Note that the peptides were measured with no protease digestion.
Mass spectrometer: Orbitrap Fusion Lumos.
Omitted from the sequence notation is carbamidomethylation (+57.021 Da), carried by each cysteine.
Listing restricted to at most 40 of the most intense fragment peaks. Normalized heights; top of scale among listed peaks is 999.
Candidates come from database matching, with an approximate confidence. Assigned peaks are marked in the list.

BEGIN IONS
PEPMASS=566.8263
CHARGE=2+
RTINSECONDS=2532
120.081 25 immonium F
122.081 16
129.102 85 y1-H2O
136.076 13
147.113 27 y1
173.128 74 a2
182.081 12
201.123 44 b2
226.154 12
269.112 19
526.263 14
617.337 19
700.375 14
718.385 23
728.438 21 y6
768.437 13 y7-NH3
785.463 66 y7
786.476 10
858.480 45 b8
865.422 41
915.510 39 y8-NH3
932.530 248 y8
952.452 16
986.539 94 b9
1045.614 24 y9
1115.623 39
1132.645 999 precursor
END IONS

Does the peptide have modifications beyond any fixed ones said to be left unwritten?
No, none.

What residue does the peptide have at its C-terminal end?
That is lysine (K).

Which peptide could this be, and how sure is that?
SLFGPRSLQK, probability 99%
Further peaks fit a co-eluting peptide: VRTPYTM[Oxidation]SY [z=2] - y1 182.081, y2 269.112, b5 617.337, b6 718.385, b7 865.422, b8 952.452